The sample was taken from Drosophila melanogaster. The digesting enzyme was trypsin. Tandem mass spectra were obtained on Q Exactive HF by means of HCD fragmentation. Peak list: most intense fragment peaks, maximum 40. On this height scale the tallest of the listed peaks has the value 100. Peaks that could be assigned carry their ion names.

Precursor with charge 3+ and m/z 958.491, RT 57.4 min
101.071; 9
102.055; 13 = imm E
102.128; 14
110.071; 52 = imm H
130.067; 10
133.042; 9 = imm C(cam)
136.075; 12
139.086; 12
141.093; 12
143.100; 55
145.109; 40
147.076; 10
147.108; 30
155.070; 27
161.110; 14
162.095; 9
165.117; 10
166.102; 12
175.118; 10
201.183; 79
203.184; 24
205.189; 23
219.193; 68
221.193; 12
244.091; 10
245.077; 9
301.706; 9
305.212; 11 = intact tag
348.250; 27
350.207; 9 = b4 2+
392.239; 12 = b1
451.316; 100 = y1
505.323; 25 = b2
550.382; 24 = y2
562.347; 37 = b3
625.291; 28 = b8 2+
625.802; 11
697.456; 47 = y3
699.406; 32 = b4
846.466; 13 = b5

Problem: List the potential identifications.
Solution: [+304.2054]-SLGHFC[+57.0215]NEVLEDNDEIFVK[+304.2054]
Match probability: 0.99

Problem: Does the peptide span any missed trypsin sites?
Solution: Count: 0.

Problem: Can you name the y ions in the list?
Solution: y1, y2 and y3.

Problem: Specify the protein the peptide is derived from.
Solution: Protein seele (sel, Q7JXF7), residues 131 to 149.

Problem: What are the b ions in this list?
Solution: b1, b2, b3, b4, b5 and b8.